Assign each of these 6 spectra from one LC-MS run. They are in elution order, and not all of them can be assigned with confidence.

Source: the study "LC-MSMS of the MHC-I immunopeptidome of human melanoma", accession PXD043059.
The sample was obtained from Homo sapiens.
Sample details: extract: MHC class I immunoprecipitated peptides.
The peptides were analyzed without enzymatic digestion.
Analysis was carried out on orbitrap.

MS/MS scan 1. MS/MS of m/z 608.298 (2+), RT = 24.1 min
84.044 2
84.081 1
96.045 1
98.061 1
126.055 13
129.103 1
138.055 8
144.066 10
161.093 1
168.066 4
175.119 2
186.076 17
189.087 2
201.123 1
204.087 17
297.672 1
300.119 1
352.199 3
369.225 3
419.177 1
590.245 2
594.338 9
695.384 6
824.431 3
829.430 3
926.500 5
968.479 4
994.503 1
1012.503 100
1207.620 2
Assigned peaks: none made
Best match: not identified

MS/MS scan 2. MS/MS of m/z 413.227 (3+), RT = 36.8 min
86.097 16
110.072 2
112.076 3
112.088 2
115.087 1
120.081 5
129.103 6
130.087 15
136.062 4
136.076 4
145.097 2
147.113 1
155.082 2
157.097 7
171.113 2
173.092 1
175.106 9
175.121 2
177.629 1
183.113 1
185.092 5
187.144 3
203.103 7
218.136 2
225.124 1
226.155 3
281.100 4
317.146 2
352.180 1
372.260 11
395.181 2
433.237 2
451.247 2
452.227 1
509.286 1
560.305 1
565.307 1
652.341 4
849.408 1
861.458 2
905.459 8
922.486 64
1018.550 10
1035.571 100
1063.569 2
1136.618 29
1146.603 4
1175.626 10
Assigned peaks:
  86.097 imm(L/I)
  112.088 imm(R-17)
  136.076 imm(Y)
  171.113 int(IG)
  175.106 a2
  175.121 y1
  185.092 b2-18
  203.103 b2
  433.237 y7^2
  452.227 y3
  509.286 y9-18^2
  560.305 y10-17^2
  565.307 y4
  652.341 y5
  905.459 y8-17
  922.486 y8
  1018.550 y9-17
  1035.571 y9
  1063.569 b10
  1136.618 y10
Best match: TTIGGRSLYNR - 95%
Elemental formula: C52H88N18O17
Calculated monoisotopic mass: 1236.6575 Da
From protein: Receptor tyrosine-protein kinase erbB-3 (ERBB3, P21860)

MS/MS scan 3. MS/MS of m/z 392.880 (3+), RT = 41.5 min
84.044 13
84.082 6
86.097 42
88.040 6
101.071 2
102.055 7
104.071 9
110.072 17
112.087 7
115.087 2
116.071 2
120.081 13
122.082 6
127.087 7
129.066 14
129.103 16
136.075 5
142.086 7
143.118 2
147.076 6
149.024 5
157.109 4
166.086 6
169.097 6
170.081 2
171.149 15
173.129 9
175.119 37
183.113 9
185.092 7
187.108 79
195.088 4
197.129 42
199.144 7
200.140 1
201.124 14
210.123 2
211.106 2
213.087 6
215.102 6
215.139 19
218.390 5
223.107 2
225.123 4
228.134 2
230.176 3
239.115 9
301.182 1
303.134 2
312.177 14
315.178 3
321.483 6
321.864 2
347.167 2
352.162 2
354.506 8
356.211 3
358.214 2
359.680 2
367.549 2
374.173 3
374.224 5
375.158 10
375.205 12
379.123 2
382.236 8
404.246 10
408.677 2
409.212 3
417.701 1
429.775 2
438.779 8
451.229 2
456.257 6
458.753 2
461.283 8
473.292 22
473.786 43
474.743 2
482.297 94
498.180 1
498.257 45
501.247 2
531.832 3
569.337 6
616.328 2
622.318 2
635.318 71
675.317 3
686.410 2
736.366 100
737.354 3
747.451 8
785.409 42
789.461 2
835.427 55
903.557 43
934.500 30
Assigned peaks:
  84.044 imm(E-18)
  86.097 imm(L/I)
  102.055 a1
  110.072 imm(H)
  112.087 imm(R-17)
  157.109 y1-18
  175.119 y1
  215.139 a2
  225.123 b2-18
  312.177 y2
  359.680 y5-18^2
  409.212 y6-18^2
  458.753 y7-18^2
  498.257 y3
  635.318 y4
  736.366 y5
  835.427 y6
  934.500 y7
Best match: EIVVTHWHR - 95%
Elemental formula: C54H81N17O13
Calculated monoisotopic mass: 1175.6200 Da
From protein: Endoribonuclease LACTB2 (LACTB2, Q53H82)

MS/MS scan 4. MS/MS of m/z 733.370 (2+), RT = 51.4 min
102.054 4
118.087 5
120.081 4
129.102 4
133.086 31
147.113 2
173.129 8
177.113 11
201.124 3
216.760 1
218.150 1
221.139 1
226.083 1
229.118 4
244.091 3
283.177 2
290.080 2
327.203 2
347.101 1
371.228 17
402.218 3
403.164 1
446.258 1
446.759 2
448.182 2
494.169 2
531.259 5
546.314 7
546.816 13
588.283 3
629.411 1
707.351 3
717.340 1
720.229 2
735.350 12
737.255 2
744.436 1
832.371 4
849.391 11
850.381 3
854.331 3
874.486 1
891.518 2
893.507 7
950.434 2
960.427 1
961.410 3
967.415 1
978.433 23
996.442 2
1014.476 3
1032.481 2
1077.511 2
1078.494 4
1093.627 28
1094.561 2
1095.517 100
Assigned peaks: none made
Best match: not identified

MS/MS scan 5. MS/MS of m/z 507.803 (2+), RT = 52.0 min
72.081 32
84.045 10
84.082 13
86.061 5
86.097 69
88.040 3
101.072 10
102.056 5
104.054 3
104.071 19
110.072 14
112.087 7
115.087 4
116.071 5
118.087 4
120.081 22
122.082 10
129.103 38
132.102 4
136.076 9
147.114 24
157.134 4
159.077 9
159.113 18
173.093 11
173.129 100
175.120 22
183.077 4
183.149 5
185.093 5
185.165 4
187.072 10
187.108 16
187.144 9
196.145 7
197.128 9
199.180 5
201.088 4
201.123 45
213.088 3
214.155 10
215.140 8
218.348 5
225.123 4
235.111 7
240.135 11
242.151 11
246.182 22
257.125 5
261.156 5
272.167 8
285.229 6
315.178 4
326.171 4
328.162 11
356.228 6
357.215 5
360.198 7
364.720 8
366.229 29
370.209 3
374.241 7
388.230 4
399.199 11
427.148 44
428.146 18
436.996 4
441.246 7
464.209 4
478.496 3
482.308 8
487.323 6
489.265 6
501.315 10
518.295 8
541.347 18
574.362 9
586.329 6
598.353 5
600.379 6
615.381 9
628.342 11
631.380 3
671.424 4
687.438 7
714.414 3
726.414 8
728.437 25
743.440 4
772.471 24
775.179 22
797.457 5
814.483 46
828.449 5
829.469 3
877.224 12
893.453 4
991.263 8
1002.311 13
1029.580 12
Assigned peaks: none made
Best match: unknown

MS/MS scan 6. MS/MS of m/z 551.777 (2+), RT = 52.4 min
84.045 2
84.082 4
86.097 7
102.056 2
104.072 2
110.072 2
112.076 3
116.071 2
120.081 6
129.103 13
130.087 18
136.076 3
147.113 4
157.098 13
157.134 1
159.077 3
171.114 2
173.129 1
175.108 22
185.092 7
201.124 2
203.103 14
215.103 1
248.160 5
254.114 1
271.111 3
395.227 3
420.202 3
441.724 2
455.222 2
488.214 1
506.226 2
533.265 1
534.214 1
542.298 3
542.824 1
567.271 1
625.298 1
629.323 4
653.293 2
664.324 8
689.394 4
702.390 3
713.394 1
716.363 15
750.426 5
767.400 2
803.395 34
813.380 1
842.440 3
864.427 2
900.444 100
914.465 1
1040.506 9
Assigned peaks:
  84.082 imm(K-17)
  120.081 imm(F)
  129.103 y1-18
  130.087 y1-17
  147.113 y1
  175.108 a2
  185.092 b2-18
  203.103 b2
  248.160 y2
  395.227 y3
  441.724 y8-18^2
  506.226 int(PSSSF)
  542.298 y4
  653.293 int(PSSSFF)
  716.363 y6
  803.395 y7
  900.444 y8
Best match: TTPSSSFFTK - 98%
Elemental formula: C50H75N11O17
Calculated monoisotopic mass: 1101.5342 Da
From protein: Gamma-interferon-inducible protein 16 (IFI16, Q16666)